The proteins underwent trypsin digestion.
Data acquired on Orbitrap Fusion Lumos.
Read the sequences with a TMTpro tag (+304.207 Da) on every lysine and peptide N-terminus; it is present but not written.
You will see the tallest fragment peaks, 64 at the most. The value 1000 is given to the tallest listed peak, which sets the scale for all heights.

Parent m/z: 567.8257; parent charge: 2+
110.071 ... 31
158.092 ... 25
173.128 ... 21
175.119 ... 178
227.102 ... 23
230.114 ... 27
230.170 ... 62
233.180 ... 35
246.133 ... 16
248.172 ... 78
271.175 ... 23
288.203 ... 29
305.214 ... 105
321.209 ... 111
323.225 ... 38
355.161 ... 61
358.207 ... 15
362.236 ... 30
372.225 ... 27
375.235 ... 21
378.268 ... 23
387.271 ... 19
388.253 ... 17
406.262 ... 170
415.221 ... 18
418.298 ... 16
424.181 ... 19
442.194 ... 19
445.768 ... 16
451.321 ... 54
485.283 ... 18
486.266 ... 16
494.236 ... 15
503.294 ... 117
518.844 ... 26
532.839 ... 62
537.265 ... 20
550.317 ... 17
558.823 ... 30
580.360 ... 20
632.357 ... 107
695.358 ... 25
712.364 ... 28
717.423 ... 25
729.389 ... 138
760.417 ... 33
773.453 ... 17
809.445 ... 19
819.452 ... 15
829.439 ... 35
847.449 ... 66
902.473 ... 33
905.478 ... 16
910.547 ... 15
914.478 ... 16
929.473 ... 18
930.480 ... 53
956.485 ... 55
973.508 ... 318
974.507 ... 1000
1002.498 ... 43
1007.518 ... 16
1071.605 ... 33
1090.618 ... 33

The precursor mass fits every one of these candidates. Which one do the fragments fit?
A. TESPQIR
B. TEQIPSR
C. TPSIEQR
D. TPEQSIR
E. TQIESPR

The peptide is TPEQSIR (D). b and y ions matched to peaks: 5 for A, 3 for B, 3 for C, 9 for D and 3 for E.

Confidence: confident
Peaks accounted for:
158.092,y1-NH3
175.119,y1
271.175,y2-NH3
288.203,y2
305.214,intact tag
355.161,PEQ internal
358.207,y3-NH3
375.235,y3
378.268,a1
406.262,b1
442.194,PEQS internal
485.283,y4-H2O
486.266,y4-NH3
503.294,y4
558.823,parent-H2O 2+
632.357,b3
712.364,y6-NH3
729.389,y6
760.417,b4
819.452,a5
829.439,b5-H2O
847.449,b5